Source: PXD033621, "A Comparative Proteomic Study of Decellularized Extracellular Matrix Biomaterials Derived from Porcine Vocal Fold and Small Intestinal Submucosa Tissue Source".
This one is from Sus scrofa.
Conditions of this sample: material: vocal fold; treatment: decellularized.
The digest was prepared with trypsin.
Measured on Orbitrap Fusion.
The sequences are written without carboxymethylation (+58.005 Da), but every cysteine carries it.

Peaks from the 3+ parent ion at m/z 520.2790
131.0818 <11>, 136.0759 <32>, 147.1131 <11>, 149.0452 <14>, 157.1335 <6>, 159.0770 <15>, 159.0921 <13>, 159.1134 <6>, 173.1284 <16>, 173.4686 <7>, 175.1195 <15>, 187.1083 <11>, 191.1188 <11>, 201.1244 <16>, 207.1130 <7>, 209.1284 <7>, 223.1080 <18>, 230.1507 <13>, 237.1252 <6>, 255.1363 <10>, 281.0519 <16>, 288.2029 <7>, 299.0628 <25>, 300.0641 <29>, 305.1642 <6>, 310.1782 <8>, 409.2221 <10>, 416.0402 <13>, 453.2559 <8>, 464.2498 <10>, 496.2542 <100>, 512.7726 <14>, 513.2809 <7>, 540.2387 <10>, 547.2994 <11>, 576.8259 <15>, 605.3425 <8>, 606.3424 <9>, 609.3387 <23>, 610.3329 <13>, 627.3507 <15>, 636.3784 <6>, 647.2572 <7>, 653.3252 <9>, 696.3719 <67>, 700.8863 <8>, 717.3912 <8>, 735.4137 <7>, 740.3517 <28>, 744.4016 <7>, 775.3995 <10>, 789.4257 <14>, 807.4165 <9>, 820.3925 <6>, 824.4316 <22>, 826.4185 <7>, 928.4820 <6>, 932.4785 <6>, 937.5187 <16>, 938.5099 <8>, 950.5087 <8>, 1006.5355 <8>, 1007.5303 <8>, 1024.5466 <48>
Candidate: ASFTKSLQSISSFR [99%]
Calculated mass: 1557.8151 Da | Precursor error: +0.0 ppm | Intensity explained: 53% | Backbone bonds with an ion: 12 of 13 | Neutral mass: 1557.815 Da | Order not fixed by the main ion series: S12-F13
Peak identities: a2 (131.0818), b2 (159.0770), SL-CO internal (173.1284), y1 (175.1195), SL internal (201.1244), TK internal (230.1507), y2-NH3 (305.1642), y3 (409.2221), SFTK internal (464.2498), y4 (496.2542), y9^2 (512.7726), y10^2 (576.8259), y5 (609.3387), y11^2 (627.3507), y6 (696.3719), y12^2 (700.8863), b7-H2O (717.3912), b7 (735.4137), y13^2 (744.4016), y7 (824.4316), y8 (937.5187), b9 (950.5087), y9-H2O (1006.5355), y9-NH3 (1007.5303), y9 (1024.5466)